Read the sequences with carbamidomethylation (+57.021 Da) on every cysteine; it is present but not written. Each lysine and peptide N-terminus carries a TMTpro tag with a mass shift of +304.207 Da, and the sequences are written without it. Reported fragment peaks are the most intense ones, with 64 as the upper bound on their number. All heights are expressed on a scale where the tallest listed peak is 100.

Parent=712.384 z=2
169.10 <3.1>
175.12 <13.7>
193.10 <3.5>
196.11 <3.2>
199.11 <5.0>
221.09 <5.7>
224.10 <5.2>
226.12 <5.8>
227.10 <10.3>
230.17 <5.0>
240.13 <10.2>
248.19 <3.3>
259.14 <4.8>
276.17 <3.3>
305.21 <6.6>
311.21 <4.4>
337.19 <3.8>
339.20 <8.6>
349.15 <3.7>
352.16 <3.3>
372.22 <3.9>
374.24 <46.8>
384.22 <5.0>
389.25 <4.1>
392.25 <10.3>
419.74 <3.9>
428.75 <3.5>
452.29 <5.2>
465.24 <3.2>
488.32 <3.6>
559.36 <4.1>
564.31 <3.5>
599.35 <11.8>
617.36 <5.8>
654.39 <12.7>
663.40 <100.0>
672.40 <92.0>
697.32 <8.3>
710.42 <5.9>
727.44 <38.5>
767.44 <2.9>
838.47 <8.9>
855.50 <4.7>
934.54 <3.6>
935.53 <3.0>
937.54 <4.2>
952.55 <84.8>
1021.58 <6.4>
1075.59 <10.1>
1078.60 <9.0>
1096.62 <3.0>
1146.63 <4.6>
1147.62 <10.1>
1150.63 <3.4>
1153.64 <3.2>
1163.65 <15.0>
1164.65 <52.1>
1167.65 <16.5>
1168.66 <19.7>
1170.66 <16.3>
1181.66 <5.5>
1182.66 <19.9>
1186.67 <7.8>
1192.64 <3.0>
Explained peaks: [(663.40, "precursor-H3PO4++"), (952.55, "y9+"), (727.44, "y7+"), (175.12, "y1+"), (599.35, "b3-H3PO4+"), (240.13, "internal PAA"), (838.47, "b6-H3PO4+"), (339.20, "internal PAAV"), (697.32, "b3+"), (305.21, "intact tag"), (710.42, "y7-NH3+"), (452.29, "internal PAAVL"), (259.14, "y2-NH3+"), (855.50, "y8+"), (937.54, "b7-H3PO4+"), (389.25, "y3+"), (559.36, "y5+"), (419.74, "y8-NH3++"), (372.22, "y3-NH3+"), (934.54, "y9-H2O+"), (488.32, "y4+"), (564.31, "internal PQPAAV"), (276.17, "y2+"), (465.24, "internal PQPAA"), (935.53, "y9-NH3+"), (767.44, "b5-H3PO4+")]
Leading candidate: S(+79.97)PQPAAVLTR
How sure: almost certain
Elemental formula: C53[13C]7H104N15[15N]2O20P
Monoisotopic mass: 1422.7557 Da
Share of listed intensity explained: 44%
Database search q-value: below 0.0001
Protein match: Zinc finger and BTB domain-containing protein 38 (ZBTB38, Q8NAP3)
Protein positions: 297-306
Organism: Homo sapiens
Observed mass: 1422.753 Da
Order not fixed by the main ion series: P4-A5

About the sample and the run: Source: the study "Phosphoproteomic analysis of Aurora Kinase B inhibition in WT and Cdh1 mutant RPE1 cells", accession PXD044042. The biological source of the sample is Homo sapiens. Conditions of this sample: strain: RPE1; material: cells; tmt mix: wild type and Cdh1 mutant, barasertib and untreated. The protease here was trypsin. The peptide ions were fragmented by HCD; the mass spectrometer was Orbitrap Eclipse.